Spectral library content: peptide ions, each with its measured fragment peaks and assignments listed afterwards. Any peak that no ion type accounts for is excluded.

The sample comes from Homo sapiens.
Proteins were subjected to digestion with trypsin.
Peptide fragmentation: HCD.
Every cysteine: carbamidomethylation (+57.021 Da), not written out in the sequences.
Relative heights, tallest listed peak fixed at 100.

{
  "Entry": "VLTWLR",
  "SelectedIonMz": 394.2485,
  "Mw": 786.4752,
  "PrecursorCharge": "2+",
  "masses": [175.120, 185.166, 213.162, 215.143, 260.139, 271.178, 288.136, 288.205, 335.708, 385.243, 474.286, 575.334, 670.409, 688.417],
  "heights": [12, 44, 13, 2, 2, 2, 4, 7, 11, 4, 16, 100, 9, 24],
  "ann": ["y1", "a2", "b2", "int(LT)", "int(TW-CO)", "y2-NH3", "int(TW)", "y2", "y5-H2O^2", "precursor-H2O^2", "y3", "y4", "y5-H2O", "y5"]
}
Reliability: 95%

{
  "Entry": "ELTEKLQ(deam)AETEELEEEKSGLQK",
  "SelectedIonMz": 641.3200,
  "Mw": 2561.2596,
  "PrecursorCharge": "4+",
  "masses": [129.103, 130.087, 147.114, 201.089, 203.104, 213.088, 215.140, 231.099, 241.082, 243.136, 258.144, 259.094, 515.269, 524.270, 532.318, 580.812, 583.310, 628.322, 636.328, 645.333, 696.392, 701.353, 709.849, 740.383, 760.376, 774.055, 815.887, 824.905, 825.430, 860.425, 896.482, 918.498],
  "heights": [69, 15, 12, 10, 12, 17, 94, 27, 13, 26, 10, 14, 15, 16, 32, 43, 21, 22, 13, 69, 21, 15, 78, 14, 100, 39, 13, 21, 65, 16, 20, 19],
  "ann": ["y1-H2O", "y1-NH3", "y1", "int(Q(deam)A)", "int(TE-CO)", "int(TE-H2O)", "a2", "int(TE)", "int(EE-H2O)", "b2", "y2-NH3", "int(EE)", "y9-H2O^2", "y9^2", "y5", "y10^2", "b5-H2O", "b11-H2O^2", "y11-H2O^2", "y11^2", "b6-H2O", "y12-NH3^2", "y12^2", "y19^3", "y13^2", "y20^3", "y14-H2O^2", "y14^2", "b7-H2O", "y15^2", "b8-H2O", "y8"]
}
Reliability: 85%

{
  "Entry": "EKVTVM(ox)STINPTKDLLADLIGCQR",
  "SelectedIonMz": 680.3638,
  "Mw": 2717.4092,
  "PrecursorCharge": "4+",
  "masses": [201.123, 229.118, 240.134, 258.144, 286.151, 300.155, 303.177, 317.160, 336.119, 339.202, 357.213, 437.720, 463.207, 503.201, 520.229, 539.318, 555.313, 557.328, 633.313, 668.398, 686.355, 704.365, 746.396, 780.897, 800.428, 828.434, 837.441, 857.452, 861.423, 874.431, 885.474, 892.444, 893.980, 913.990, 929.504, 932.459, 978.010, 987.015, 1005.529, 1043.556, 1101.558, 1119.568],
  "heights": [4, 2, 4, 2, 2, 2, 3, 7, 2, 2, 4, 2, 8, 3, 100, 3, 2, 2, 42, 3, 2, 3, 7, 5, 4, 2, 7, 3, 11, 4, 2, 5, 3, 2, 3, 8, 5, 29, 4, 6, 2, 6],
  "ann": ["int(VT)", "int(DL)", "b2-H2O", "b2", "y2-NH3", "int(LAD)", "y2", "y5^2", "int(M(ox)ST)", "b3-H2O", "b3", "b8-H2O^2", "y3", "y4-NH3", "y4", "b5-H2O", "int(PTKDL)", "b5", "y5", "int(PTKDLL)", "b6-H2O", "b6", "y6", "b14^2", "y14^2", "b15-H2O^2", "b15^2", "y15^2", "y7", "b8-H2O", "b16-NH3^2", "b8", "b16^2", "y16^2", "b17^2", "y8", "b18-H2O^2", "b18^2", "b9", "b19^2", "b10-H2O", "b10"]
}
Reliability: 99%